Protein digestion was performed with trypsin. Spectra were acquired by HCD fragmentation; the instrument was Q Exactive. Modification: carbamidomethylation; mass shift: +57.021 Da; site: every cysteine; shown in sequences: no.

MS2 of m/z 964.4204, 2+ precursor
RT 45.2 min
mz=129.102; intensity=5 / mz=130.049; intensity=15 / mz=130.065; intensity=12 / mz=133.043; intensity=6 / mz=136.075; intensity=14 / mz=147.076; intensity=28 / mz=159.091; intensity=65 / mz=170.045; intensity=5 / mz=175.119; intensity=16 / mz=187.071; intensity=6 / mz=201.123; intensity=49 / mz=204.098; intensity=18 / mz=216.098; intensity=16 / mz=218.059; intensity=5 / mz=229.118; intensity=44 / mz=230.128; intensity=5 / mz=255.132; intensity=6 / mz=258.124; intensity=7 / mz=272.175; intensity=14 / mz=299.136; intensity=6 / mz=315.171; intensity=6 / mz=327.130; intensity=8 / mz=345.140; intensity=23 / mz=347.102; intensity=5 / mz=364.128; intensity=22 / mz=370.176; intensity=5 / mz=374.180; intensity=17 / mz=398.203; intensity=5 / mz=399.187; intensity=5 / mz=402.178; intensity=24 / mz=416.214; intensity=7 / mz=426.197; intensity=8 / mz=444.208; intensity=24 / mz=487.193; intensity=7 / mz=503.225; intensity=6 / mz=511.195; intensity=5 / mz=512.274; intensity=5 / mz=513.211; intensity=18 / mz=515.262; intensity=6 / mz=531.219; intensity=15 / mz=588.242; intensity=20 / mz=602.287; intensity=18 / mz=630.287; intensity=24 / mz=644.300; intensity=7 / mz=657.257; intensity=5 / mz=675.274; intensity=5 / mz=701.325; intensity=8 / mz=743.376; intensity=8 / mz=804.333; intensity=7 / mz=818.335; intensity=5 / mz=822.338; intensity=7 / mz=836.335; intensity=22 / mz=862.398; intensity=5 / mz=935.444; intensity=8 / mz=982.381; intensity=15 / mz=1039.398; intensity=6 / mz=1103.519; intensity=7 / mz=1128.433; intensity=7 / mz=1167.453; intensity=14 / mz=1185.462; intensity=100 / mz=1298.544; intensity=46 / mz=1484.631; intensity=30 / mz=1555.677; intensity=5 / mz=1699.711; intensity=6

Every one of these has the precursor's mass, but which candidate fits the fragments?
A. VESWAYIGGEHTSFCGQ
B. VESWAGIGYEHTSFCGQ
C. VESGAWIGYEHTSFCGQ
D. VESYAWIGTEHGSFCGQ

Best fit: C
Matched fragment ions of the b and y series: 7 for A, 12 for B, 15 for C and 6 for D.

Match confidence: 99%
Fragment ions: 1185.462 = y10, 159.091 = W immonium, 201.123 = a2, 1298.544 = y11, 229.118 = b2, 1484.631 = y12, 147.076 = y1, 444.208 = b5, 630.287 = b6, 402.178 = int. SGAW, 345.140 = int. ESGA, 364.128 = y3, 836.335 = y7, 204.098 = y2, 216.098 = int. SGA, 130.049 = y1-NH3, 531.219 = int. YEHT, 136.075 = Y immonium, 1167.453 = y10-H2O, 426.197 = b5-H2O, 743.376 = b7, 258.124 = int. AW, 487.193 = int. GYEH, 416.214 = a5, 1128.433 = y9, 187.071 = y2-NH3, 133.043 = C(cam) immonium, 1699.711 = y15, 1555.677 = y13, 511.195 = y4, 230.128 = int. AW-CO, 347.102 = y3-NH3, 218.059 = int. CG